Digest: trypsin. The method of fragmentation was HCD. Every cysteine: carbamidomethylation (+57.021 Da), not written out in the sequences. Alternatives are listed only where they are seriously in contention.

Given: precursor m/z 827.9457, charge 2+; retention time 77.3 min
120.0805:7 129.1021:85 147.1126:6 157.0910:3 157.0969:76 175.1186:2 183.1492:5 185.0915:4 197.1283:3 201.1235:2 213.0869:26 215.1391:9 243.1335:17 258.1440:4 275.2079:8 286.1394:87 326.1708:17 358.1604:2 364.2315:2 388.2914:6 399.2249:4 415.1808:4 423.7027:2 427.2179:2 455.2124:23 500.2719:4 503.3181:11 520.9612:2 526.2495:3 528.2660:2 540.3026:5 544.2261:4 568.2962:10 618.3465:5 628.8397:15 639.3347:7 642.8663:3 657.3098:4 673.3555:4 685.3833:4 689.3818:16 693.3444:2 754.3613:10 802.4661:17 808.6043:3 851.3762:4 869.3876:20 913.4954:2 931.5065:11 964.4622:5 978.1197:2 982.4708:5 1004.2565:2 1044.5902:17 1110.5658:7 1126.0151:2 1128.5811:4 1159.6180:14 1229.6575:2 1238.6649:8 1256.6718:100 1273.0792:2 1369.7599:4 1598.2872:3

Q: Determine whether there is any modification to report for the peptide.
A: Yes, carbamylation on the N-terminus.

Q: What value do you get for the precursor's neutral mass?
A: Subtract 1.00728 from the m/z and multiply the result by 2: 1653.877 Da.

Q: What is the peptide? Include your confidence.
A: (carb)-IEIPDLELADDLKK (confident)

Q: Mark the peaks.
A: y11 1256.6718, b2 286.1394, a1 129.1021, b1 157.0969, internal-PD 213.0869, internal-EIPD 455.2124, internal-IPD 326.1708, internal-EI 243.1335, y9 1044.5902, y7 802.4661, y6 689.3818, y11^2 628.8397, y10 1159.6180, y8 931.5065, y4 503.3181, internal-PDLEL 568.2962, internal-EI-CO 215.1391, y2 275.2079, y11-H2O 1238.6649, internal-PDLELA 639.3347, y3 388.2914, y1 147.1126, y5 618.3465, a2 258.1440, b3 399.2249, internal-LADD 415.1808, y12^2 685.3833, y12 1369.7599, internal-PD-CO 185.0915, y8-H2O 913.4954, internal-DLE 358.1604

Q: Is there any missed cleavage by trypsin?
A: Uncut after K13; total 1.

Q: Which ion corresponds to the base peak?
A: Ion: y11. m/z: 1256.6718. Corresponds to the last 11 residues (PDLELADDLKK), charge 1+.